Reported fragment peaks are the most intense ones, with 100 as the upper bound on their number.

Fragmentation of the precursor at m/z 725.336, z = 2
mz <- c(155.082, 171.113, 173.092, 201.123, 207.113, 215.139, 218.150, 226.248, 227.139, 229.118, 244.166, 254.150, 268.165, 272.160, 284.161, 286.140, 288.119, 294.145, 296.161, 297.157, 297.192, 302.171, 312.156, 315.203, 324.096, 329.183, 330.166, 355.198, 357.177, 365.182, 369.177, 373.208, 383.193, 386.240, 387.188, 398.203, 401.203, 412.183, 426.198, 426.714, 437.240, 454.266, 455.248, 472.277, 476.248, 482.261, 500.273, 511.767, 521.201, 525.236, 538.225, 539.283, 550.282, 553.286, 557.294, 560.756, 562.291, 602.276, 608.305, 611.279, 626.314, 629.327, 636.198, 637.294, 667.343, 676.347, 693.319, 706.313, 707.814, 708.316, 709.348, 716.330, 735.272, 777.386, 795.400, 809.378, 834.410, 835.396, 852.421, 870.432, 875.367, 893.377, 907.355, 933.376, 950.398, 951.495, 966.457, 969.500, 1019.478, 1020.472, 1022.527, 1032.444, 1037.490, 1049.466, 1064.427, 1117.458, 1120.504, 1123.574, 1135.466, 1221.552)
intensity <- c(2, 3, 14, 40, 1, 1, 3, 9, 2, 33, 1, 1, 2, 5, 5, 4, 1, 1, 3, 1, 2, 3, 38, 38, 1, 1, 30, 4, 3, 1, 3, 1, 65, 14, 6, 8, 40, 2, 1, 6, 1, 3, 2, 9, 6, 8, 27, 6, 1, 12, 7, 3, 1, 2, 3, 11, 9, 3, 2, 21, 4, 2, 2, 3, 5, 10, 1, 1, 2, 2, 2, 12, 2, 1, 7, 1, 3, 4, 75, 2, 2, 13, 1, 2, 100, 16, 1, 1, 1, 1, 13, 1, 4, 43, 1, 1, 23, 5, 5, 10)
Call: DLTAVGS(ph)PENAPAK
Match confidence: almost certain, 99%
Also possible: none found
PTMs: phosphorylation on S7
Elemental formula: C58H97N16O25P
Theoretical neutral mass: 1448.6548 Da
Bond coverage: 9 of 13
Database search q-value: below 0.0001
Residues the ladder does not order: D1-L2, S7-P8, E9-N10, A13-K14
Peak identities: internal TA-18 (155.082), internal AV (171.113), internal TA (173.092), a2 (201.123), internal LT (215.139), y2 (218.150), b2 (229.118), internal TAV-18 (254.150), internal TAV (272.160), y3-18 (297.192), a3 (302.171), b3-18 (312.156), y3 (315.203), internal VGS(ph) (324.096), internal TAVG (329.183), b3 (330.166), a4 (373.208), b4-18 (383.193), y4 (386.240), y8-98^2 (398.203), b4 (401.203), internal PENA (412.183), y9-98^2 (426.714), a5 (472.277), y10-98^2 (476.248), b5-18 (482.261), b5 (500.273), y11-98^2 (511.767), y10^2 (525.236), b6-18 (539.283), b6 (557.294), y11^2 (560.756), y12-98^2 (562.291), y12-18^2 (602.276), y12^2 (611.279), b7-98 (626.314), y6 (629.327), prec-98^2 (676.347), y7-17 (709.348), prec-18^2 (716.330), y8-98 (795.400), y8-18 (875.367), y8 (893.377), y9-17 (933.376), y10-98 (951.495), b10-98 (966.457), y11-98 (1022.527), y10-17 (1032.444), b11-98 (1037.490), y10 (1049.466), b10 (1064.427), b11-18 (1117.458), y11 (1120.504), y12-98 (1123.574), b11 (1135.466), y12 (1221.552)

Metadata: The analysed material came from Arabidopsis thaliana. Sample conditions: strain: Col-0; genotype: wild type; material: shoot; treatment: abscisic acid (ABA); dose: 50 µM; time: 90 min; extract: phosphopeptide enrichment (HAMMOC). The digestion used trypsin. The peptide ions were fragmented by HCD; the mass spectrometer was Q Exactive.